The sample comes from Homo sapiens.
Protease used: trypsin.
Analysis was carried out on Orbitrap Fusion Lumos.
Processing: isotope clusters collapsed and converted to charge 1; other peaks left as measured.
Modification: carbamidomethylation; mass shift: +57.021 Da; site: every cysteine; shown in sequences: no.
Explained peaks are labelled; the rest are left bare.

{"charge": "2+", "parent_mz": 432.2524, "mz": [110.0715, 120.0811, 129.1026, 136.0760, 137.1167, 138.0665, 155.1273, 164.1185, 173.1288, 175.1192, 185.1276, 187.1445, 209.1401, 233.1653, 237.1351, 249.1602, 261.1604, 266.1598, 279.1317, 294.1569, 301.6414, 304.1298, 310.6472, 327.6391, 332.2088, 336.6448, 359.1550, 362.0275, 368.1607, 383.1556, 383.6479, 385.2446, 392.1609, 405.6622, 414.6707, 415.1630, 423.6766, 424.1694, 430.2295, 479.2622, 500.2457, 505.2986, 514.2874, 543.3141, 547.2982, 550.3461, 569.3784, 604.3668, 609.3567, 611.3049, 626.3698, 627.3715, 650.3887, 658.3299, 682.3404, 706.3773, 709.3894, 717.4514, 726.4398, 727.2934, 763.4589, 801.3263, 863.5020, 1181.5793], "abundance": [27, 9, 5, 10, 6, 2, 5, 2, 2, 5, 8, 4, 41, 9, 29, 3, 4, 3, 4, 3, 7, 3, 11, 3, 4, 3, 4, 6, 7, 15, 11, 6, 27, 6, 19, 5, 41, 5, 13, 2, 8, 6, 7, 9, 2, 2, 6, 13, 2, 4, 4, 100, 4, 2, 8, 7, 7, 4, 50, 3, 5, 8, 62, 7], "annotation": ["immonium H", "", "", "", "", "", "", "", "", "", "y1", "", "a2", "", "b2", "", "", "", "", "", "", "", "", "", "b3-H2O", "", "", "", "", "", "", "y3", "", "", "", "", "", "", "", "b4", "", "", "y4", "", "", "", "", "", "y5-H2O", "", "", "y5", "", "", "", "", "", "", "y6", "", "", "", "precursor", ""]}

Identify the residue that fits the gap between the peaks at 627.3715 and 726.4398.
Between the peaks lies a gap of 99.0683, matching valine (V), for which the residue mass is 99.0684.

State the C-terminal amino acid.
R = arginine.

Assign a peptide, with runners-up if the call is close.
HVLEISR(+10) - 99%

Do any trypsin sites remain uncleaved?
No.

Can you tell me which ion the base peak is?
The ion observed at m/z 627.3715 is y5. It represents the last 5 residues (LEISR), charge 1+.

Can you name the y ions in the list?
y1, y3, y4, y5 and y6.